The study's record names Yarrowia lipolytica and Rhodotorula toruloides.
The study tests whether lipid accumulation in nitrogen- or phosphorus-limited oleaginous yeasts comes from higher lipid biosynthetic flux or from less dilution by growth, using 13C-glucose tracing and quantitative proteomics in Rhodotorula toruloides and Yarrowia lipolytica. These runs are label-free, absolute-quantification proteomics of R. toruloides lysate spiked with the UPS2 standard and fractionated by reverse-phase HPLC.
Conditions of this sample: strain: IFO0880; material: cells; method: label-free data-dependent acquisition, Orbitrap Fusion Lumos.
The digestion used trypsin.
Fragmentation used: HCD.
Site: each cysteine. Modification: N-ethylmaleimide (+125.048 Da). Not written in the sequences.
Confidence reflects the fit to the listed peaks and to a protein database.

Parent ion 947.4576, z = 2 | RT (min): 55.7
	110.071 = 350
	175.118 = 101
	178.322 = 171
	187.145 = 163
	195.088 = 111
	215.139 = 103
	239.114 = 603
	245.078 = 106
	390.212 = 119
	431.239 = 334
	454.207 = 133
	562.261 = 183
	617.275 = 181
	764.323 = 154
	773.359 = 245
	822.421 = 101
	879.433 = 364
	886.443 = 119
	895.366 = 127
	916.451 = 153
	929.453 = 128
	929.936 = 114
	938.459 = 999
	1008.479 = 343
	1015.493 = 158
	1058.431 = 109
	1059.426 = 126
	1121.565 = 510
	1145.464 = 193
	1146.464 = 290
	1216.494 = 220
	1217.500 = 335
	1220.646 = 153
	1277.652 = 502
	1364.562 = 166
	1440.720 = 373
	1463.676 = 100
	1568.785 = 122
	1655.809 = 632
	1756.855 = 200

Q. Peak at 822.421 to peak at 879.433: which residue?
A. A gap of 57.012 fits glycine (G), residue mass 57.021.

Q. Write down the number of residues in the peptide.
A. Number of residues: 16.

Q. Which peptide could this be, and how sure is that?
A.
1. HTSQYGVIEGYLDQQR 99%

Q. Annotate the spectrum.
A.
| m/z | ion |
|---|---|
| 175.118 | y1 |
| 431.239 | y3 |
| 822.421 | y6 |
| 879.433 | y7 |
| 1008.479 | y8 |
| 1121.565 | y9 |
| 1220.646 | y10 |
| 1277.652 | y11 |
| 1440.720 | y12 |
| 1568.785 | y13 |
| 1655.809 | y14 |
| 1756.855 | y15 |
| 239.114 | b2 |
| 454.207 | b4 |
| 617.275 | b5 |
| 773.359 | b7 |
| 886.443 | b8 |
| 1015.493 | b9 |
| 1463.676 | b13 |
| 938.459 | prec-H2O 2+ |
| 110.071 | Imm-H |

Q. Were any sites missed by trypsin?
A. There are none.